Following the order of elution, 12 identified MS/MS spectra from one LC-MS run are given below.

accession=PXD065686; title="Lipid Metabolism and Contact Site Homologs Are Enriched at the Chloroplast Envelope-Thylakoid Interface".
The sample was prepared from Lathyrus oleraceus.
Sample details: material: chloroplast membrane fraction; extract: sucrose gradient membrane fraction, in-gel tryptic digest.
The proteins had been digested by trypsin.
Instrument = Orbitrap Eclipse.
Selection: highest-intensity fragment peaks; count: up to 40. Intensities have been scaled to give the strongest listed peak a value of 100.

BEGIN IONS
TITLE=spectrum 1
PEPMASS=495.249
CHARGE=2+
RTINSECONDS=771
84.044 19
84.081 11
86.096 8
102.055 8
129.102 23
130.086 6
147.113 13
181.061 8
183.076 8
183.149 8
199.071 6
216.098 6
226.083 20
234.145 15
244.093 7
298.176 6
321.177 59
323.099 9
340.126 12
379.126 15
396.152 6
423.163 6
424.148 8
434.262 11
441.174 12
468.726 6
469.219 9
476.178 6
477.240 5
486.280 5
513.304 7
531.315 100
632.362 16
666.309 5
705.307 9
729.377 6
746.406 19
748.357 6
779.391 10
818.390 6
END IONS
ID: ENNTPISSK
How sure: near certain, 99%
Elemental formula: C40H68N12O17
Theoretical neutral mass: 988.4825 Da
Residues whose order the peaks leave open: E1-N2
Peak annotations: y1 +K (147.11); y2 +S (234.15); y3 +S (321.18); y4 +I (434.26); y5 +P (531.32); y6 +T (632.36); y7 +N (746.41); b2 +EN (244.09); y1-H2O (129.10); y1-NH3 (130.09); y5-H2O (513.30); y7-NH3 (729.38); b2-H2O (226.08); b3-H2O (340.13); b4-H2O (441.17); a1 (102.06); a2 (216.10); internal PIS (298.18); immonium E-H2O (84.04); immonium K-NH3 (84.08); immonium L/I (86.10)

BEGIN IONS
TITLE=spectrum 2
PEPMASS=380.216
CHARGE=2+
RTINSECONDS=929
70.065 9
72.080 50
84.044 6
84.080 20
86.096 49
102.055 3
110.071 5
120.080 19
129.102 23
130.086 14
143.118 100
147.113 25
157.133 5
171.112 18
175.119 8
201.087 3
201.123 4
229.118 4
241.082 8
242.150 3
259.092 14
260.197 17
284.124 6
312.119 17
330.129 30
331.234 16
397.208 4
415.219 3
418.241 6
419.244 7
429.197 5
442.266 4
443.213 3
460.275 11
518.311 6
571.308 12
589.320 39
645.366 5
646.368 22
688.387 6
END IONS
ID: AVEEAIK
How sure: near certain, 99%
Elemental formula: C33H58N8O12
Theoretical neutral mass: 758.4174 Da
Residues whose order the peaks leave open: none
Peak annotations: y1 +K (147.11); y2 +I (260.20); y3 +A (331.23); y4 +E (460.28); y5 +E (589.32); y6 +V (688.39); b2 +AV (171.11); b4 +EE (429.20); y1-H2O (129.10); y1-NH3 (130.09); y4-H2O (442.27); y5-H2O (571.31); a2 (143.12); internal EA (201.09); internal VE-CO (201.12); internal VE (229.12); internal EE-H2O (241.08); internal EE (259.09); internal EEA-H2O (312.12); internal EEA (330.13); internal EEAI (443.21); immonium V (72.08); immonium E-H2O (84.04); immonium K-NH3 (84.08); immonium L/I (86.10); immonium E (102.06)

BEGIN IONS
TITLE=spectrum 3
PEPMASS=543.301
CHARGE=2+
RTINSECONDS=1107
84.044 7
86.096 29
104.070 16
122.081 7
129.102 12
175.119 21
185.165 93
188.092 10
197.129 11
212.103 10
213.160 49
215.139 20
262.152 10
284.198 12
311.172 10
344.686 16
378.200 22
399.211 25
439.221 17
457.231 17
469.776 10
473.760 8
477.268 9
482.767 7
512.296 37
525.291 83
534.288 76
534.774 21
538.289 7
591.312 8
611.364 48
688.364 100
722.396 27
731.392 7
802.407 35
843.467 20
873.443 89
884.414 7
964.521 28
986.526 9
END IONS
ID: VLANPNVSSGK
How sure: near certain, 99%
Elemental formula: C46H80N14O16
Theoretical neutral mass: 1084.5877 Da
Residues whose order the peaks leave open: S8-K11
Peak annotations: y4 (378.20); y5 +V (477.27); y6 +N (591.31); y7 +P (688.36); y7^2 (344.69); y8 +N (802.41); y9 +A (873.44); y10 +L (986.53); b2 +VL (213.16); b3 +A (284.20); y1-H2O (129.10); a2 (185.17); internal NP (212.10); internal PNV (311.17); immonium L/I (86.10)

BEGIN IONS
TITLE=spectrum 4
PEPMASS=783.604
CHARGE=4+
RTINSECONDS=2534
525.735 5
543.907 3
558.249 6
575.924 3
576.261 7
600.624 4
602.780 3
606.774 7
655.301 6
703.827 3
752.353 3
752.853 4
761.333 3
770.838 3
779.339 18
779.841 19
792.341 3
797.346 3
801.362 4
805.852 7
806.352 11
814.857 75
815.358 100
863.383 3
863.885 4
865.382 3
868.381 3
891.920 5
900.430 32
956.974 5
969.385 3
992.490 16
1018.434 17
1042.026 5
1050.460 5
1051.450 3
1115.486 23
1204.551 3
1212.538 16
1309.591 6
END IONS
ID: DSIDKSDPTRDPDDAPPPPPPETDAGDADK
How sure: very likely, 90%
Elemental formula: C130H199N35O55
Theoretical neutral mass: 3130.3851 Da
Residues whose order the peaks leave open: D1-D7, P8-D14, P21-E22, T23-D24, A25-K30
Peak annotations: y6 (576.26); y8 +TD (792.34); y10 +PE (1018.43); y11 +P (1115.49); y11^2 (558.25); y12 +P (1212.54); y12^2 (606.77); y13 +P (1309.59); y13^2 (655.30); y14^2 +P (703.83); y15^2 +P (752.35); b7 (761.33); b14^2 (779.34); b15^2 +A (814.86); b16^2 +P (863.38); b16^3 (575.92); b15-H2O^2 (805.85); y15^2 M+1 (752.85); b14^2 M+1 (779.84); b15-H2O^2 M+1 (806.35); b15^2 M+1 (815.36); b16^2 M+1 (863.89)

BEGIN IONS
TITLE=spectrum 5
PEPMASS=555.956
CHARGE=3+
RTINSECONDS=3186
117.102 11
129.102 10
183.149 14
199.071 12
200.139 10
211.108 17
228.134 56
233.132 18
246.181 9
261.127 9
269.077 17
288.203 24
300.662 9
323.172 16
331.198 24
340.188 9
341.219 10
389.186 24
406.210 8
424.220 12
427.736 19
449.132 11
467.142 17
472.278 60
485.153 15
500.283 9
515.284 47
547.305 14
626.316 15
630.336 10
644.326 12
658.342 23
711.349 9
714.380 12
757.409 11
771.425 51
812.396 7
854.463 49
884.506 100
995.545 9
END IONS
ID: M[+15.9949]IQPPQTPLEPSPSK
How sure: near certain, 99%
Elemental formula: C73H120N18O24S
Theoretical neutral mass: 1664.8444 Da
Residues whose order the peaks leave open: M1-I2, P4-Q6, P11-S12, P13-K15
Peak annotations: y3 +PSK (331.20); y5 +PS (515.28); y6 +E (644.33); y7 +L (757.41); y8 +P (854.46); y8^2 (427.74); b2 +M[+15.9949]I (261.13); b3 +Q (389.19); b6 +PPQ (711.35); b7 +T (812.40); y1-H2O (129.10); y6-H2O (626.32); y12-H2O^2 (630.34); a2 (233.13); internal QPP (323.17); internal PLE (340.19); internal PPQT (424.22)

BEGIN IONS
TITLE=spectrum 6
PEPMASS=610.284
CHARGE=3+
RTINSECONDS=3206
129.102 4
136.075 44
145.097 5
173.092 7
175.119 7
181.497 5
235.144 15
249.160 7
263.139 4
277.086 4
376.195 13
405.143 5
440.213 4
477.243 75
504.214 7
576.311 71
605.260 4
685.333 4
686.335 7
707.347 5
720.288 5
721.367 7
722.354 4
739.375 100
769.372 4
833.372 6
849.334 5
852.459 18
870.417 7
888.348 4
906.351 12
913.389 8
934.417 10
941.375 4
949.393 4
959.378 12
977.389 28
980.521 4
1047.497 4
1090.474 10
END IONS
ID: GAEM[+15.9949]VTDEGAIYVTSNR
How sure: near certain, 99%
Elemental formula: C75H121N21O30S
Theoretical neutral mass: 1827.8309 Da
Residues whose order the peaks leave open: G1-M4, S15-N16
Peak annotations: y1 +R (175.12); y3 +SN (376.20); y4 +T (477.24); y5 +V (576.31); y6 +Y (739.38); y7 +I (852.46); y9 +GA (980.52); b4 (405.14); b5 +V (504.21); b6 +T (605.26); b7 +D (720.29); b8 +E (849.33); b9 +G (906.35); b10 +A (977.39); b11 +I (1090.47); y6-H2O (721.37); y6-NH3 (722.35); b5-CH4SO (440.21); b9-H2O (888.35); b10-CH4SO (913.39); b10-H2O (959.38); a10 (949.39); internal YV-CO (235.14); internal YV (263.14); internal EM[+15.9949] (277.09); immonium Y (136.08)

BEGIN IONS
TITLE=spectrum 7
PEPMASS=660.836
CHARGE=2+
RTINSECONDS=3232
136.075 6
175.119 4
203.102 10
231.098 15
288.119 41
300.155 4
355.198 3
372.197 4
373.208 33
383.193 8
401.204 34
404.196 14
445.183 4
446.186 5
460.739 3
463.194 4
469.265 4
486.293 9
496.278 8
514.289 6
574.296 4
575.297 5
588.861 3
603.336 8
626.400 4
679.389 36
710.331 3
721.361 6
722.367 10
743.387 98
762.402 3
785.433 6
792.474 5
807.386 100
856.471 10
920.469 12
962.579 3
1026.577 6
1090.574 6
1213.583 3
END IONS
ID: TEGLIPIQM[+15.9949]M[+15.9949]R
How sure: near certain, 99%
Elemental formula: C55H97N15O18S2
Theoretical neutral mass: 1319.6577 Da
Residues whose order the peaks leave open: T1-E2, I7-M10
Peak annotations: y1 +R (175.12); y5 (710.33); y6 +P (807.39); y6^2 (404.20); y7 +I (920.47); y7^2 (460.74); y9 +GL (1090.57); b2 +TE (231.10); b3 +G (288.12); b4 +L (401.20); b5 +I (514.29); y6-CH4SO (743.39); y6-CH4SO^2 (372.20); y7-CH4SO (856.47); y9-CH4SO (1026.58); b4-H2O (383.19); b5-H2O (496.28); a2 (203.10); a4 (373.21); a5 (486.29); internal EGL (300.16)

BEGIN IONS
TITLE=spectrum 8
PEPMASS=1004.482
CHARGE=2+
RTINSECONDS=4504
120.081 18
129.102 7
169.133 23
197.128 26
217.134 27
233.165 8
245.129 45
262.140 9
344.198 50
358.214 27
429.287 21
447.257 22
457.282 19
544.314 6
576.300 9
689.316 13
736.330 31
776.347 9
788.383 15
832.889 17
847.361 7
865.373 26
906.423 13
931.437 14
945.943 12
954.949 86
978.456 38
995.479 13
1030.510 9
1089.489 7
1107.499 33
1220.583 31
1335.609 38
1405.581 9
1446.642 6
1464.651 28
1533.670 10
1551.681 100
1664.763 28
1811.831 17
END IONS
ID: VPFISEDLELEC[+57.0215]EGKDK
How sure: near certain, 99%
Elemental formula: C87H138N20O32S
Theoretical neutral mass: 2006.9507 Da
Residues whose order the peaks leave open: G14-K15
Peak annotations: y2 +DK (262.14); y4 +GK (447.26); y5 +E (576.30); y6 +C[+57.0215] (736.33); y7 +E (865.37); y8 +L (978.46); y9 +E (1107.50); y10 +L (1220.58); y11 +D (1335.61); y12 +E (1464.65); y13 +S (1551.68); y13^2 (776.35); y14 +I (1664.76); y14^2 (832.89); y15 +F (1811.83); y15^2 (906.42); y16^2 +P (954.95); b2 +VP (197.13); b3 +F (344.20); b4 +I (457.28); b5 +S (544.31); b7 +ED (788.38); b9 +LE (1030.51); b16^2 (931.44); y1-H2O (129.10); y7-H2O (847.36); y9-H2O (1089.49); y12-H2O (1446.64); y13-H2O (1533.67); y16-H2O^2 (945.94); a2 (169.13); a4 (429.29); p-H2O^2 (995.48); internal PF-CO (217.13); internal PF (245.13); internal PFI (358.21); internal PFISED (689.32); immonium F (120.08)

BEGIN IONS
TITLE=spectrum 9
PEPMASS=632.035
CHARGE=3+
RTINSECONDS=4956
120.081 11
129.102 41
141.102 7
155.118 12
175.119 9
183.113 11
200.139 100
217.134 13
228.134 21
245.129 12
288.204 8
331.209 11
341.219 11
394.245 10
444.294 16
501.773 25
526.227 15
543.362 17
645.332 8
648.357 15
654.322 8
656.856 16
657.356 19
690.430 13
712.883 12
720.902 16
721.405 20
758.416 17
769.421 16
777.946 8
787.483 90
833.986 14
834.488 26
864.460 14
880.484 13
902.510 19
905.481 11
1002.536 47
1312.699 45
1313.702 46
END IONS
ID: NILLKPNAQDPFVLGVR
How sure: near certain, 99%
Elemental formula: C87H144N24O23
Theoretical neutral mass: 1893.0836 Da
Residues whose order the peaks leave open: N1-I2, P6-Q9, G15-V16
Peak annotations: y1 +R (175.12); y3 +GV (331.21); y4 +L (444.29); y5 +V (543.36); y6 +F (690.43); y7 +P (787.48); y7^2 (394.25); y8 +D (902.51); y12 (1312.70); y12^2 (656.86); y13^2 +K (720.90); y15^2 +LL (833.99); b2 +NI (228.13); b3 +L (341.22); a2 (200.14); internal PF-CO (217.13); internal PF (245.13); internal PNAQD (526.23); immonium F (120.08); y12^2 M+1 (657.36); y13^2 M+1 (721.41); y15^2 M+1 (834.49); y12 M+1 (1313.70)

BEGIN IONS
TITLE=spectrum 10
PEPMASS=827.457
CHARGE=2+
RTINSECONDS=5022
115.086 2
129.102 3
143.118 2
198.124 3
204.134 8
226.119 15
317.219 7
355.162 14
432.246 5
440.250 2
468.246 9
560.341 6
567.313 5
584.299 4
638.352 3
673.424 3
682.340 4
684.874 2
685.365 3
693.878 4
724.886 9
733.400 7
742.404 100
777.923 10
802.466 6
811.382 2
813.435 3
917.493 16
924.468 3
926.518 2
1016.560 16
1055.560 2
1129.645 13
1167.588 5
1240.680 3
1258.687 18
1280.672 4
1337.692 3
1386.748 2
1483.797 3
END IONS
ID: VAPQELVDEIKDIGK
How sure: near certain, 99%
Elemental formula: C73H124N18O25
Theoretical neutral mass: 1652.8985 Da
Residues whose order the peaks leave open: G14-K15
Peak annotations: y2 +GK (204.13); y3 +I (317.22); y4 +D (432.25); y5 +K (560.34); y6 +I (673.42); y7 +E (802.47); y8 +D (917.49); y9 +V (1016.56); y10 +L (1129.65); y11 +E (1258.69); y12 +Q (1386.75); y12^2 (693.88); y13 +P (1483.80); y13^2 (742.40); y14^2 +A (777.92); b6 (638.35); b12 (1337.69); y1-H2O (129.10); y11-H2O (1240.68); y12-H2O^2 (684.87); y12-NH3^2 (685.37); y13-H2O^2 (733.40); a2 (143.12); internal PQ-CO (198.12); internal PQ (226.12); internal PQE (355.16); internal PQEL (468.25); internal PQELV (567.31); internal PQELVD (682.34)

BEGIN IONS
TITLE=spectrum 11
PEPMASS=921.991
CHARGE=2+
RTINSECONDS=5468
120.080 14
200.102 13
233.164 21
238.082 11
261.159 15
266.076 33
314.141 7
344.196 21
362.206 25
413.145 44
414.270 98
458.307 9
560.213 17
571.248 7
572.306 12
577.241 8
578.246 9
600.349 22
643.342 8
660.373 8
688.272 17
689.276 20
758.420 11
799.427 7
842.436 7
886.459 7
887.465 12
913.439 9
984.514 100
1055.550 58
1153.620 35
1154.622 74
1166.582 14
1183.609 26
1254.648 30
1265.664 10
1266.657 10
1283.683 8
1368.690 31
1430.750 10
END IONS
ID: LFTLNAQAPESAWPGLK
How sure: near certain, 99%
Elemental formula: C86H131N21O24
Theoretical neutral mass: 1841.9676 Da
Residues whose order the peaks leave open: L1-F2, S11-A12, P14-K17
Peak annotations: y4 (414.27); y5 +W (600.35); y7 +SA (758.42); y8 +E (887.47); y9 +P (984.51); y10 +A (1055.55); y11 +Q (1183.61); y12 +A (1254.65); y13 +N (1368.69); b2 +LF (261.16); b3 +T (362.21); b6 +LNA (660.37); y11-NH3 (1166.58); b3-H2O (344.20); b5-NH3 (572.31); b6-NH3 (643.34); b8-NH3 (842.44); a2 (233.16); internal AQ (200.10); internal PESAW (571.25); immonium F (120.08)

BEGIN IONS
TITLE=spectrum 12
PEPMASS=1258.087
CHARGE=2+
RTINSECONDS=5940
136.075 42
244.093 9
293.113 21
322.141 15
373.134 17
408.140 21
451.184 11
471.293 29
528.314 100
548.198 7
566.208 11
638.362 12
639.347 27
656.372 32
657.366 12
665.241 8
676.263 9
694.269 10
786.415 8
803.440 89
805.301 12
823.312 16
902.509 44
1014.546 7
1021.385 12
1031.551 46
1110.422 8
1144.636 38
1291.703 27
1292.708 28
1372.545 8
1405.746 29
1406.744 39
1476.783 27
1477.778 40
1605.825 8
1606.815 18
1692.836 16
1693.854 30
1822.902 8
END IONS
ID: SAYEDQESEANFLEVFQGPNLK
How sure: near certain, 99%
Elemental formula: C111H163N27O40
Theoretical neutral mass: 2514.1551 Da
Residues whose order the peaks leave open: S1-Y3, P19-K22
Peak annotations: y4 (471.29); y5 +G (528.31); y6 +Q (656.37); y7 +F (803.44); y8 +V (902.51); y9 +E (1031.55); y10 +L (1144.64); y11 +F (1291.70); y12 +N (1405.75); y13 +A (1476.78); y14 +E (1605.83); b3 +SAY (322.14); b4 +E (451.18); b5 +D (566.21); b6 +Q (694.27); b7 +E (823.31); b10 +SEA (1110.42); y6-NH3 (639.35); y7-NH3 (786.42); b5-H2O (548.20); b6-H2O (676.26); b7-H2O (805.30); internal DQ (244.09); internal YE (293.11); internal EDQ (373.13); internal YED (408.14); immonium Y (136.08); y11 M+1 (1292.71); y12 M+1 (1406.74); y13 M+1 (1477.78)